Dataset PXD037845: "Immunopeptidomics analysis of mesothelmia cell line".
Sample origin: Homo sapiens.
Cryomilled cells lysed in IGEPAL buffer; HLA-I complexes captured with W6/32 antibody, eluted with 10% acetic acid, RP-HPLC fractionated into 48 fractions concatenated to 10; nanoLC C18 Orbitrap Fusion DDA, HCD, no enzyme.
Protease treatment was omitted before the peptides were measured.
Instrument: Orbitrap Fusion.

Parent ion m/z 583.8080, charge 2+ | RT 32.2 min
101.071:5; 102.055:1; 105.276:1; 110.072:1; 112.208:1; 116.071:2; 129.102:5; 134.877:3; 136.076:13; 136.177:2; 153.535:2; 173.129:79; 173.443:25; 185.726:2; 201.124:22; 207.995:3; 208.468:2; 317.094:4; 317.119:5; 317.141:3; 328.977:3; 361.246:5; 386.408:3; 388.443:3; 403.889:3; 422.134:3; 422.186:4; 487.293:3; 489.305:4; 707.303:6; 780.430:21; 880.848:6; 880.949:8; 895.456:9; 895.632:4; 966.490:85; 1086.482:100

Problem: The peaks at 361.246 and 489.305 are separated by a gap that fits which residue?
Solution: Measured gap 128.059 versus residue mass 128.059: a match to glutamine (Q).

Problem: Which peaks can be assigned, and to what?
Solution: y3 (361.246), y4 (489.305), y6 (780.430), y7 (895.456), y8 (966.490), b2 (201.124), y1-H2O (129.102), a2 (173.129), Imm-Q (101.071), Imm-Y (136.076)

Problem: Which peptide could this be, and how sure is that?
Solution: TVADYQQTIK - 0.99

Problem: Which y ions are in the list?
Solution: y3, y4, y6, y7 and y8.

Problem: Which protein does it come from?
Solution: Dynactin subunit 1 (DCTN1, Q14203), residues 509 to 518.

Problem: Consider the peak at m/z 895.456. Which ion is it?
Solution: What appears at m/z 895.456 is y7, namely the last 7 residues (DYQQTIK), charge 1+.